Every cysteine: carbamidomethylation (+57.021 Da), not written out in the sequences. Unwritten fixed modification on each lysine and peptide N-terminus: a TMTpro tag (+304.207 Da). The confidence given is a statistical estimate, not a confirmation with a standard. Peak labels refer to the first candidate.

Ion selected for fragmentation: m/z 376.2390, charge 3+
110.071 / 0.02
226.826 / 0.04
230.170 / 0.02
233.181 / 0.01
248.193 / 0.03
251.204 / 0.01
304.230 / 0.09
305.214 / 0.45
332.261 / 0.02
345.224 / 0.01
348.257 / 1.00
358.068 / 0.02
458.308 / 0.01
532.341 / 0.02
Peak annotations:
* 345.224 = y3 +AVR
* 458.308 = y4 +L
* 532.341 = b2 +IN
* 110.071 = immonium H
* 305.214 = cleaved tag
Candidates, best first:
- INHLAVR (confidence 0.90)
Modifications: only the fixed ones
Mass error: +0.8 ppm
Intensity explained: 29%

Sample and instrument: Digestion of the proteins employed trypsin. The spectra were recorded on Orbitrap Fusion Lumos.